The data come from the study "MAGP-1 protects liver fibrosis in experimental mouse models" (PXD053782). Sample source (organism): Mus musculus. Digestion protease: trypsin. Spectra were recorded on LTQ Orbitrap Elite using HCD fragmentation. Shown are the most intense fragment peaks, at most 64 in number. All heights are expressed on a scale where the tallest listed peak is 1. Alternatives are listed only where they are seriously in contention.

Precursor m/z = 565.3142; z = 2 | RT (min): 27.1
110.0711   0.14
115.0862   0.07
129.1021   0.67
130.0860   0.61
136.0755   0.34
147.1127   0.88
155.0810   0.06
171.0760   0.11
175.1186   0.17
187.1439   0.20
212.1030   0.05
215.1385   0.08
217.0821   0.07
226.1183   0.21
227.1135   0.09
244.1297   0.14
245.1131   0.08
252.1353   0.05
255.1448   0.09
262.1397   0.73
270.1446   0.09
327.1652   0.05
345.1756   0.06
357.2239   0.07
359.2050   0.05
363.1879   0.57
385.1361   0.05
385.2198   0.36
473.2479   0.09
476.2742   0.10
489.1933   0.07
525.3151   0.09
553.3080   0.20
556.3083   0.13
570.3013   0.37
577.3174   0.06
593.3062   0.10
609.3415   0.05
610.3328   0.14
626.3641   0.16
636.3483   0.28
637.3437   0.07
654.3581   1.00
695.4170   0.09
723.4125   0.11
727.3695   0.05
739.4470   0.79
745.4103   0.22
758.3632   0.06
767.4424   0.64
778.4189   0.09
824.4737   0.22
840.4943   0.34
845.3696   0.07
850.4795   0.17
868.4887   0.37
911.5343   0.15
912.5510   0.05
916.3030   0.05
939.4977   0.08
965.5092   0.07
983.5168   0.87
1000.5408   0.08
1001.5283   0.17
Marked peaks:
y1: 147.1127
y2: 262.1397
y3: 363.1879
y4: 476.2742
y5: 577.3174
y7: 745.4103
b3: 385.2198
b5: 553.3080
b6: 654.3581
b7: 767.4424
b8: 868.4887
b9: 983.5168
y1-H2O: 129.1021
y1-NH3: 130.0860
y2-H2O: 244.1297
y2-NH3: 245.1131
y3-H2O: 345.1756
b6-H2O: 636.3483
b8-H2O: 850.4795
b9-H2O: 965.5092
a3: 357.2239
a5: 525.3151
a6: 626.3641
a7: 739.4470
a8: 840.4943
parent-H2O^2: 556.3083
int TI-CO: 187.1439
int TI: 215.1385
int TD: 217.0821
int PAT-H2O: 252.1353
int PAT: 270.1446
Likeliest peptide: (fo)-LSRPATITDK (fair, 80%) / LS(fo)RPATITDK (speculative, 10%)
From protein: Plasminogen (Plg, P20918)
Protein positions: 673-682